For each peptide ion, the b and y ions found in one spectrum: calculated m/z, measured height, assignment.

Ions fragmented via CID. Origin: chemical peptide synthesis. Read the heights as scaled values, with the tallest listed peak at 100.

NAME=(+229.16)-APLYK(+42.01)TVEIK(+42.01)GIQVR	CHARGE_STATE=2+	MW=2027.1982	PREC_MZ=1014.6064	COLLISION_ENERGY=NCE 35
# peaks
- 301.207 (21) b1;
- 398.260 (9) b2;
- 402.246 (5) y3;
- 511.344 (10) b3;
- 515.330 (12) y4;
- 542.330 (4) y9^2+;
- 572.352 (33) y5;
- 587.339 (4) b8^2+;
- 674.407 (17) b4;
- 677.906 (7) y11^2+;
- 728.934 (5) b10^2+;
- 742.457 (32) y6;
- 757.445 (12) b11^2+;
- 759.438 (22) y12^2+;
- 815.980 (9) y13^2+;
- 844.513 (26) b5;
- 855.541 (53) y7;
- 945.561 (26) b6;
- 984.584 (71) y8;
- 1044.629 (22) b7;
- 1083.652 (59) y9;
- 1173.672 (31) b8;
- 1184.700 (100) y10;
- 1286.756 (34) b9;
- 1354.805 (61) y11;
- 1456.861 (30) b10;
- 1513.883 (11) b11;
- 1517.869 (25) y12;
- 1630.953 (7) y13;
- 1728.005 (99) y14;
- 1755.025 (8) b13;
- 1854.094 (12) b14

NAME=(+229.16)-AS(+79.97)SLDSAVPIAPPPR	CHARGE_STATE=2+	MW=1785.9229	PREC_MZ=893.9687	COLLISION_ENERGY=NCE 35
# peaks
- 272.172 (2) y2;
- 301.207 (8) b1;
- 369.224 (3) y3;
- 423.763 (2) y8^2+;
- 459.282 (2) y9^2+;
- 466.277 (39) y4;
- 468.206 (5) b2;
- 502.798 (3) y10^2+;
- 537.314 (16) y5;
- 555.238 (4) b3;
- 560.311 (4) y11^2+;
- 650.398 (7) y6;
- 660.370 (3) y13^2+;
- 668.322 (7) b4;
- 747.451 (100) y7;
- 783.349 (27) b5;
- 846.520 (49) y8;
- 870.381 (26) b6;
- 917.557 (12) y9;
- 941.418 (10) b7;
- 1004.589 (63) y10;
- 1040.486 (63) b8;
- 1119.616 (16) y11;
- 1137.539 (4) b9;
- 1232.700 (10) y12;
- 1250.623 (10) b10;
- 1319.732 (19) y13;
- 1321.660 (20) b11;
- 1418.713 (2) b12;
- 1486.730 (3) y14;
- 1515.766 (2) b13;
- 1612.818 (6) b14

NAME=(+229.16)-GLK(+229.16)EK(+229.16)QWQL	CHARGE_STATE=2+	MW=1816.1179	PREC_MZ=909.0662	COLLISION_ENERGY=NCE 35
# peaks
- 400.276 (2) b2;
- 443.792 (1) b4^2+;
- 622.421 (9) b5^2+;
- 686.450 (26) b6^2+;
- 709.432 (2) y7^2+;
- 757.534 (13) b3;
- 765.974 (17) y8^2+;
- 779.490 (30) b7^2+;
- 843.519 (100) b8^2+;
- 886.576 (23) b4;
- 931.556 (13) y5;
- 1060.599 (7) y6;
- 1243.834 (3) b5;
- 1371.893 (3) b6;
- 1417.857 (4) y7;
- 1530.941 (2) y8

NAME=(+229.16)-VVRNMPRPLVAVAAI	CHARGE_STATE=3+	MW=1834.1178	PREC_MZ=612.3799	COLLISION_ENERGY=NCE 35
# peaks
- 203.139 (2) y2;
- 349.729 (1) b4^2+;
- 455.298 (1) y9^2+;
- 541.826 (2) b7^2+;
- 569.344 (100) y11^2+;
- 584.408 (1) b3;
- 590.353 (2) b8^2+;
- 696.429 (2) b10^2+;
- 731.948 (8) b11^2+;
- 781.482 (36) b12^2+;
- 817.000 (74) b13^2+;
- 852.519 (60) b14^2+

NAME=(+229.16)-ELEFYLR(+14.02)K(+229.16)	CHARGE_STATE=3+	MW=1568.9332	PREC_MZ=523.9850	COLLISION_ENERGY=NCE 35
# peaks
- 188.642 (3) y1^2+;
- 330.242 (3) y3^2+;
- 359.213 (11) b1;
- 376.276 (49) y1;
- 411.774 (3) y4^2+;
- 472.297 (13) b2;
- 485.308 (92) y5^2+;
- 546.393 (1) y2;
- 549.829 (6) y6^2+;
- 597.840 (12) b7^2+;
- 601.339 (52) b3;
- 606.371 (100) y7^2+;
- 748.408 (39) b4;
- 911.471 (28) b5;
- 1024.555 (11) b6

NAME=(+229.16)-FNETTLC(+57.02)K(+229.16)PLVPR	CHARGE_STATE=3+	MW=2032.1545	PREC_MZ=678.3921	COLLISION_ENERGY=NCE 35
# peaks
- 272.172 (8) y2;
- 371.240 (2) y3;
- 377.239 (8) b1;
- 469.821 (4) y6^2+;
- 484.324 (2) y4;
- 491.282 (5) b2;
- 549.836 (8) y7^2+;
- 581.377 (27) y5;
- 606.378 (8) y8^2+;
- 620.324 (16) b3;
- 656.902 (34) y9^2+;
- 707.426 (23) y10^2+;
- 721.372 (4) b4;
- 726.900 (47) b8^2+;
- 771.947 (8) y11^2+;
- 775.426 (3) b9^2+;
- 822.419 (7) b5;
- 828.969 (20) y12^2+;
- 831.968 (33) b10^2+;
- 881.502 (30) b11^2+;
- 930.029 (17) b12^2+;
- 935.504 (5) b6;
- 938.635 (100) y6;
- 1095.534 (3) b7;
- 1098.666 (5) y7;
- 1211.750 (2) y8;
- 1312.797 (1) y9

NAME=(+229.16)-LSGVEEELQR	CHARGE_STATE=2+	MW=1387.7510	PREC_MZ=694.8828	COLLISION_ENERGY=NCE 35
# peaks
- 303.178 (4) y2;
- 343.254 (38) b1;
- 402.198 (4) y6^2+;
- 416.262 (56) y3;
- 430.286 (19) b2;
- 487.308 (20) b3;
- 545.304 (65) y4;
- 586.376 (41) b4;
- 674.347 (58) y5;
- 715.419 (64) b5;
- 803.389 (18) y6;
- 844.461 (67) b6;
- 902.458 (8) y7;
- 959.479 (29) y8;
- 973.504 (100) b7;
- 1046.511 (98) y9;
- 1086.588 (38) b8;
- 1214.647 (36) b9

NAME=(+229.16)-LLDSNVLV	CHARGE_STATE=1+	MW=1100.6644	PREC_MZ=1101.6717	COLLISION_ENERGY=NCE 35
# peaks
- 343.254 (3) b1;
- 456.338 (7) b2;
- 571.365 (41) b3;
- 658.397 (7) b4;
- 772.440 (47) b5;
- 871.509 (100) b6;
- 984.593 (99) b7

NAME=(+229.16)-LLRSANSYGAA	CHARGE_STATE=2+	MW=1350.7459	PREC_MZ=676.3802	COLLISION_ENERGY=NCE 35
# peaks
- 343.254 (5) b1;
- 385.758 (2) b5^2+;
- 442.779 (6) b6^2+;
- 456.338 (3) b2;
- 486.295 (12) b7^2+;
- 567.827 (24) b8^2+;
- 582.252 (6) y6;
- 596.338 (84) b9^2+;
- 612.439 (3) b3;
- 631.856 (100) b10^2+;
- 653.289 (3) y7;
- 770.509 (2) b5;
- 884.552 (4) b6;
- 896.422 (3) y9;
- 971.584 (5) b7;
- 1009.506 (8) y10;
- 1134.647 (5) b8;
- 1191.668 (4) b9

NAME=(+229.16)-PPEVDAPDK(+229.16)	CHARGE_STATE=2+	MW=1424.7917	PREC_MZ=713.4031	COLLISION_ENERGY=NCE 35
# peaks
- 376.276 (51) y1;
- 491.303 (3) y2;
- 553.318 (16) b3;
- 588.355 (16) y3;
- 652.387 (9) b4;
- 659.393 (89) y4;
- 767.414 (100) b5;
- 774.419 (10) y5;
- 838.451 (13) b6;
- 873.488 (10) y6;
- 1002.531 (2) y7;
- 1050.531 (42) b8;
- 1099.583 (13) y8

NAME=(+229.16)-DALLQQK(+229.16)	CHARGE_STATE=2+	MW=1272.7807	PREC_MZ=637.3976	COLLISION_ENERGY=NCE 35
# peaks
- 345.197 (62) b1;
- 373.242 (1) y4^2+;
- 376.276 (67) y1;
- 416.234 (47) b2;
- 465.303 (2) y6^2+;
- 504.334 (50) y2;
- 529.318 (100) b3;
- 632.393 (29) y3;
- 642.402 (21) b4;
- 745.477 (77) y4;
- 770.461 (40) b5;
- 858.561 (39) y5;
- 898.520 (36) b6;
- 929.598 (76) y6